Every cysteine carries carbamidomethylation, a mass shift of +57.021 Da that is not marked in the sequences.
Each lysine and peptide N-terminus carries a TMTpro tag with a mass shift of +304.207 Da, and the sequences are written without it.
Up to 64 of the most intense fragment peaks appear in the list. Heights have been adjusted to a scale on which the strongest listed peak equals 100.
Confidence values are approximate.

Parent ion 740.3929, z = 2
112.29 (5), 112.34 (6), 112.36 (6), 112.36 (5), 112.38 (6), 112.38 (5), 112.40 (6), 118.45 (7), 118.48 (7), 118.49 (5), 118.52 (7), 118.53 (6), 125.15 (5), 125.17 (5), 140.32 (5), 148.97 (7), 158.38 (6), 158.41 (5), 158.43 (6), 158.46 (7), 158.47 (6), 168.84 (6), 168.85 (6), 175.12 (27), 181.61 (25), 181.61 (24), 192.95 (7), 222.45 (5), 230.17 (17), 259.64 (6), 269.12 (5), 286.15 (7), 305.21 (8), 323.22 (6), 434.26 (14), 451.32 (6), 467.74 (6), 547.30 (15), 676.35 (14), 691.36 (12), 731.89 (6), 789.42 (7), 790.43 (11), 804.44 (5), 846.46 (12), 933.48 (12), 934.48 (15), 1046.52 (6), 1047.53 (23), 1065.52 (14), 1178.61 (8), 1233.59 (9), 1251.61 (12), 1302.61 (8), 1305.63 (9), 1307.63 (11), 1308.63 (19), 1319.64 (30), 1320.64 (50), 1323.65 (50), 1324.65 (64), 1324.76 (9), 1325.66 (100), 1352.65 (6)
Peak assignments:
175.12  y1 +R
547.30  y4 +MLQ
789.42  y6 +LE
1046.52  y8 +QE
434.26  b1 +E
691.36  b3 +QE
804.44  b4 +L
933.48  b5 +E
286.15  y2-NH3
305.21  cleaved tag
Best candidate: EQELEMLQR
Reliability: 0.99
Chemical formula: C56[13C]7H107N15[15N]2O21S; Matched intensity: 14%; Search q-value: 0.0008; Order not shown by the fragments: Q2-E3, M6-Q8

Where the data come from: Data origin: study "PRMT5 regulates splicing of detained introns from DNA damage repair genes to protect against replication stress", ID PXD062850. In terms of species, the sample is from Homo sapiens. Sample conditions: material: Merkel cell carcinoma cells. Digestion of the proteins employed trypsin. Instrument: Orbitrap Eclipse, HCD.